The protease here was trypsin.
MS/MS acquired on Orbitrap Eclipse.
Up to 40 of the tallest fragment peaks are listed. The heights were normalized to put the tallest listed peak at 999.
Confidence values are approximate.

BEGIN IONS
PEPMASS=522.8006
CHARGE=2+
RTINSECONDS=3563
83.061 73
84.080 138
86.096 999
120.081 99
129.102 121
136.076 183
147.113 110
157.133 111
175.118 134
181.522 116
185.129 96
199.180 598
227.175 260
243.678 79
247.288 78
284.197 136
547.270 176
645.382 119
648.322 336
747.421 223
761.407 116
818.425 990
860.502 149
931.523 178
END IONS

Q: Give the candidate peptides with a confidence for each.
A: LLGLTGVEDK
Certainty: 99%

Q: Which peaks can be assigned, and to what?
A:
- y1 +K, 147.113
- y5, 547.270
- y6 +T, 648.322
- y7 +L, 761.407
- y8 +G, 818.425
- y9 +L, 931.523
- b2 +LL, 227.175
- b3 +G, 284.197
- y1-H2O, 129.102
- a2, 199.180
- immonium K-NH3, 84.080
- immonium L/I, 86.096

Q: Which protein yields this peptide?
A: Phospholipid-transporting ATPase (TGME49_224190, S8EX48), residues 850 to 859.

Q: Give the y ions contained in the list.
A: y1, y5, y6, y7, y8 and y9.

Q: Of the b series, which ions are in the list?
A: b2 and b3.